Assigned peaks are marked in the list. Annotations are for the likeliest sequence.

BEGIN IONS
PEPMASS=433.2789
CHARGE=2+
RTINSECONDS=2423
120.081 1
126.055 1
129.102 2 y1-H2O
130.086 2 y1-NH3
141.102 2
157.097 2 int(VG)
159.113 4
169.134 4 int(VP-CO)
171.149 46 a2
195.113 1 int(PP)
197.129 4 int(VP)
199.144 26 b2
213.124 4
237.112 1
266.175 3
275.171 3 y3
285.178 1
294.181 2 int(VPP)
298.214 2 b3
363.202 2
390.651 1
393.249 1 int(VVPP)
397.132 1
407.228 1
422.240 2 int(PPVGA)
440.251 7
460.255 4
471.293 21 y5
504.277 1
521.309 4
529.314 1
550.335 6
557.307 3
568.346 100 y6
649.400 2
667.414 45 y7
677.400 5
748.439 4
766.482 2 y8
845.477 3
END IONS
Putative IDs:
1. VVVPPVGAK: 0.99
Mods: none
Molecular formula: C41H72N10O10
Calculated mass: 864.5433 Da
Cleavages seen: 5 of 8
From protein: Ribosome-binding protein 1 (RRBP1, Q9P2E9)
Position in protein: 180-188
Observed mass: 864.543 Da

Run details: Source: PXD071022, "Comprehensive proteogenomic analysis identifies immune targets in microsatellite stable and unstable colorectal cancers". The sample is from Homo sapiens. The sample: material: primary tumor tissue (colon); clinical group: gastrointestinal stromal tumor; extract: HLA class I peptides (W6/32 immunoprecipitation). Peptides analyzed as is, no protease digest. Which instrument? Orbitrap Ascend.